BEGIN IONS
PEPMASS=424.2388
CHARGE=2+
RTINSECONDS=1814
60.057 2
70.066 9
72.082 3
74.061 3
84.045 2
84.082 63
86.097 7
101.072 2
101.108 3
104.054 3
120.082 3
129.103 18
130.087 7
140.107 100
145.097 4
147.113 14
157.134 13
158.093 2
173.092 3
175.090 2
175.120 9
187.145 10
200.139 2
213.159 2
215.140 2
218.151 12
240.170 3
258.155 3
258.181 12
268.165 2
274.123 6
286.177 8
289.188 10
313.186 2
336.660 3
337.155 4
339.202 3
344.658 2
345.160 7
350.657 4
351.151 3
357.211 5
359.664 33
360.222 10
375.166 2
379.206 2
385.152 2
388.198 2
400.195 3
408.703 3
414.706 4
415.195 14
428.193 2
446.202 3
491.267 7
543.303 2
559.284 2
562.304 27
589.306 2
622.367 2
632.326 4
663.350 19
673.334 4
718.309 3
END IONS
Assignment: K[Propionyl]TAMAAAK
Match confidence: fairly high, 85%
Close rivals: something unlisted, very low, 15%
Modified residues: propionylation on K1
Formula: C36H66N10O11S
Cleavages seen: 7 of 7
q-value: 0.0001
Protein: Large ribosomal subunit protein eL24 (RPL24, P83731)
Residues: 124-131
Species: Homo sapiens
Residues the ladder does not order: none
Assignments: K-NH3 immonium (84.08); y6 (562.30); y7 (663.35); y1-H2O (129.10); y1 (147.11); a1 (157.13); a2 (258.18); y2 (218.15); y4 (360.22); y3 (289.19); b2 (286.18); internal-AMAA (345.16); y1-NH3 (130.09); y5 (491.27); internal-AMA (274.12); b3 (357.21); M immonium (104.05); T immonium (74.06); b3-H2O (339.20); K immonium (101.11); y2-H2O (200.14); b2-H2O (268.17)

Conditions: The sample is from Homo sapiens. Experimental condition: strain: U2OS; material: cells (histone gel bands from total extract). Digestion: trypsin. The measurements used Q Exactive HF as the mass spectrometer and HCD for fragmentation.